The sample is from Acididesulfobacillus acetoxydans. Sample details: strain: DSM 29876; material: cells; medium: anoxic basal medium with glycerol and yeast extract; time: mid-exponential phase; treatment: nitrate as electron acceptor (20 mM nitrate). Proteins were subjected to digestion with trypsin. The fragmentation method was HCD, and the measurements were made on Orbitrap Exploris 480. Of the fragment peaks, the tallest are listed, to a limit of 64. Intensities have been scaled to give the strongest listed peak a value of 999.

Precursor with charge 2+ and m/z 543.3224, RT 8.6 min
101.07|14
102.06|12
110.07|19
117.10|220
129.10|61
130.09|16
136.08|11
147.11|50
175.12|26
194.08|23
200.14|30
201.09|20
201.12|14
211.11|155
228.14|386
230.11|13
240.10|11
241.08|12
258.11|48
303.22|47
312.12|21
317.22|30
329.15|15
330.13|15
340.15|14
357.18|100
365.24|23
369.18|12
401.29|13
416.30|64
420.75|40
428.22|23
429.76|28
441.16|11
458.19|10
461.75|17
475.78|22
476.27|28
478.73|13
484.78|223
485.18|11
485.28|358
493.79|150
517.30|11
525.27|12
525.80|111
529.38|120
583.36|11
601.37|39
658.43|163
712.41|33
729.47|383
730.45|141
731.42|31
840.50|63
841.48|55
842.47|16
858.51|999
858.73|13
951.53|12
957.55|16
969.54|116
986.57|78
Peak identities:
858.51 y7
228.14 b2
729.47 y6
485.28 y8-NH3++
484.78 y8-H2O++
658.43 y5
211.11 b2-NH3
493.79 y8++
529.38 y4
969.54 y8-NH3
357.18 b3
986.57 y8
416.30 y3
840.50 y7-H2O
129.10 y1-H2O
841.48 y7-NH3
147.11 y1
258.11 int QE
303.22 y2
420.75 y7-H2O++
200.14 a2
429.76 y7++
428.22 b4
365.24 y6++
312.12 int EAE-H2O
201.09 int EA
461.75 b8-NH3++
130.09 y1-NH3
329.15 int QEA
330.13 int EAE
101.07 imm(Q)
340.15 b3-NH3
230.11 int QE-CO
102.06 imm(E)
240.10 int QE-H2O
458.19 int QEAE
Sequences that fit:
#1 VQEAEIIRK	99%
Mods: none | Intensity explained: 81% | Bonds covered: 8 of 8 | Protein match: Flotillin, C-terminal domain protein (DEACI_0823, A0A8S0WWC2)